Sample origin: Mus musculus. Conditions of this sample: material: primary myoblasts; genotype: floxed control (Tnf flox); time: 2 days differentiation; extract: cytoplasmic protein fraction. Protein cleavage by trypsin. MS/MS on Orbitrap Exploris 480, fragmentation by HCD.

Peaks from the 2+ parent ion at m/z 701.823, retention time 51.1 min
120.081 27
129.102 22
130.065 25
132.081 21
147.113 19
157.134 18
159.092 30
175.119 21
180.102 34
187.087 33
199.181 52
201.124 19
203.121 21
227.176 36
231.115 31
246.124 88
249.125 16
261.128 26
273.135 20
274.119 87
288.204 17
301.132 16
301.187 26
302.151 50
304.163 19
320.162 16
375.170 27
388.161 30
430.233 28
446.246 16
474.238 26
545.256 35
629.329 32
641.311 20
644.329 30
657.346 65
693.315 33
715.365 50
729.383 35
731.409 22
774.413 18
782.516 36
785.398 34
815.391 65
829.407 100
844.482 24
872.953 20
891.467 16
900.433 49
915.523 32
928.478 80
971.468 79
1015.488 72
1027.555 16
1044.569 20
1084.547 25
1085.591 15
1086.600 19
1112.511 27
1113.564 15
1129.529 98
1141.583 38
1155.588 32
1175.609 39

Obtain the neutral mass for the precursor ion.
1401.631 Da, which is the difference m/z − 1.00728 multiplied by 2.

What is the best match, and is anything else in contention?
1. SWNWNAVDEGPK (confidence 0.99)

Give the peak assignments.
129.102 (y1-H2O+) | 147.113 (y1+) | 159.092 (imm W) | 246.124 (a2+) | 274.119 (b2+) | 301.187 (y3+) | 388.161 (b3+) | 430.233 (y4+) | 545.256 (y5+) | 644.329 (y6+) | 693.315 (precursor-NH3++) | 715.365 (y7+) | 829.407 (y8+) | 1015.488 (y9+) | 1112.511 (y10-NH3+) | 1129.529 (y10+)
Likely co-fragmented peptide: IIMEAIQQASVAK, charge 2, m/z 701.39; its peaks: 227.176 (b2+) | 731.409 (y7+) | 915.523 (y9+) | 1044.569 (y10+) | 1175.609 (y11+)